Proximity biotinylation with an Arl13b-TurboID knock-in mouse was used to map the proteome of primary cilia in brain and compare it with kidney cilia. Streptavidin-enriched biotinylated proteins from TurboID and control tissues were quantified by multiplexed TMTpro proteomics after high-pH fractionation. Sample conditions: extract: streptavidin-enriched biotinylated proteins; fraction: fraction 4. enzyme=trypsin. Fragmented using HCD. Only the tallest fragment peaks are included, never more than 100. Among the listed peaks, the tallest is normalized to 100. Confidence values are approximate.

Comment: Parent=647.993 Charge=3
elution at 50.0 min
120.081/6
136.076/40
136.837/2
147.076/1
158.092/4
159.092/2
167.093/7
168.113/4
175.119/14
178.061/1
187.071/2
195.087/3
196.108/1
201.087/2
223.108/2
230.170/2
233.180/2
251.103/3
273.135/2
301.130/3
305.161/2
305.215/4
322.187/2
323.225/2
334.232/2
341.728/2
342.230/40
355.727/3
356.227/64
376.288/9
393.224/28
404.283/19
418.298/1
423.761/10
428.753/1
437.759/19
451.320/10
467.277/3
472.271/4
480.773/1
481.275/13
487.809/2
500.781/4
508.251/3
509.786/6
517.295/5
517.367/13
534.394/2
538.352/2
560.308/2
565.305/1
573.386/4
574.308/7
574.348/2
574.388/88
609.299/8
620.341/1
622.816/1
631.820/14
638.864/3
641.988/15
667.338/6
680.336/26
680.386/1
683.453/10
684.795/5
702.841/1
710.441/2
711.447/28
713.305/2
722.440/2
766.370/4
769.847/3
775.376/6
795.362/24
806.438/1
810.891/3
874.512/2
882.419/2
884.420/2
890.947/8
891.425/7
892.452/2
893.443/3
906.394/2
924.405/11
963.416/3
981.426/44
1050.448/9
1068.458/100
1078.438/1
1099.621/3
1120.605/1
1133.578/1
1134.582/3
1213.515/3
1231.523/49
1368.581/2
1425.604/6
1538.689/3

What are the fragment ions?
F immonium = 120.081; Y immonium = 136.076; y1-NH3 = 158.092; internal GH-CO = 167.093; y1 = 175.119; internal GE = 187.071; internal GH = 195.087; internal YS-CO = 223.108; internal YS = 251.103; internal HY-CO = 273.135; internal HY = 301.130; y2-NH3 = 305.161; cleaved tag = 305.215; y2 = 322.187; b4²⁺ = 356.227; a1 = 376.288; y3 = 393.224; b1 = 404.283; b5-H2O²⁺ = 428.753; b5²⁺ = 437.759; b6-H2O²⁺ = 472.271; b6²⁺ = 481.275; b7-H2O²⁺ = 500.781; y4 = 508.251; b7²⁺ = 509.786; b2 = 517.367; b8-H2O²⁺ = 565.305; b8²⁺ = 574.308; b3 = 574.388; y5 = 609.299; b9-H2O²⁺ = 622.816; b9²⁺ = 631.820; precursor-H2O³⁺ = 641.988; b10²⁺ = 667.338; y6 = 680.336; a4 = 683.453; y12²⁺ = 684.795; b4 = 711.447; y13²⁺ = 713.305; b12-H2O²⁺ = 766.370; y14²⁺ = 769.847; b12²⁺ = 775.376; y7 = 795.362; b13²⁺ = 810.891; b5 = 874.512; y8-H2O = 906.394; y8 = 924.405; y9-H2O = 963.416; y9 = 981.426; y10-H2O = 1050.448; y10 = 1068.458; y11-H2O = 1213.515; y11 = 1231.523; y12 = 1368.581; y13 = 1425.604; y14 = 1538.689

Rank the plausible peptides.
[TMTpro]-VIGHYSGEDATDAFR
Estimated confidence: very high, 99%
Next best: nothing close